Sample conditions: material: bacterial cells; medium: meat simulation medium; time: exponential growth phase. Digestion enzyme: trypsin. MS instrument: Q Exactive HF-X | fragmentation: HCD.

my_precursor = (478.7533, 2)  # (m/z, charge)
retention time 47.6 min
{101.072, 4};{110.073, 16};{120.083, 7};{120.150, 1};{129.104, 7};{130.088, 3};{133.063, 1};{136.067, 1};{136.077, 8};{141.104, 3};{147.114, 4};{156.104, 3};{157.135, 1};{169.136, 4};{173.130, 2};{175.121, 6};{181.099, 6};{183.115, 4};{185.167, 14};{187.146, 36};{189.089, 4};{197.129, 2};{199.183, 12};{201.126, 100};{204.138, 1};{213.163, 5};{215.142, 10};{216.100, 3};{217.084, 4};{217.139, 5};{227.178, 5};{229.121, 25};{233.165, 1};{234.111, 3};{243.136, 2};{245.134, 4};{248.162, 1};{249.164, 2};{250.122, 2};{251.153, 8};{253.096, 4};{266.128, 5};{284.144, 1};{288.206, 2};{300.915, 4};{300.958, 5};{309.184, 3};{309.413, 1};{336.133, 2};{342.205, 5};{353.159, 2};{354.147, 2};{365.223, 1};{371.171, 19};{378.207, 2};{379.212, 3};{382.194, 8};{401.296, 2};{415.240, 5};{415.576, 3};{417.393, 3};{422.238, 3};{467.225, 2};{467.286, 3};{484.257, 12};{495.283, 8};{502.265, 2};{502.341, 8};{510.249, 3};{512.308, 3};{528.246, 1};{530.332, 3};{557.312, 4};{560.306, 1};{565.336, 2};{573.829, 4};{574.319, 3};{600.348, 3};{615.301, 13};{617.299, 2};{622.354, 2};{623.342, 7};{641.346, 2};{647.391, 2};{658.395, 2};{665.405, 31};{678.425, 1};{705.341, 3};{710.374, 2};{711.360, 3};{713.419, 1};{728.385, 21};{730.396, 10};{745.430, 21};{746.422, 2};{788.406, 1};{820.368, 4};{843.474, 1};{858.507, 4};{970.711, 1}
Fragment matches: 201.126 -> a2, 229.121 -> b2, 728.385 -> y6, 371.171 -> y3, 110.073 -> imm H, 615.301 -> y5, 484.257 -> y4, 495.283 -> internal-LMLH, 382.194 -> internal-MLH, 342.205 -> b3, 217.084 -> y2-NH3, 101.072 -> imm Q, 234.111 -> y2, 711.360 -> y6-NH3, 379.212 -> internal-LHQ, 216.100 -> y2-H2O, 467.225 -> y4-NH3, 354.147 -> y3-NH3, 710.374 -> y6-H2O, 353.159 -> y3-H2O
Top hit: DILMLHQS
Reliability: very high, 99%
Chemical formula: C41H69N11O13S | Calculated mass: 955.4797 Da | Error: +12.9 ppm | Explained intensity: 42% | Stretches of unproven order: D1-I2, Q7-S8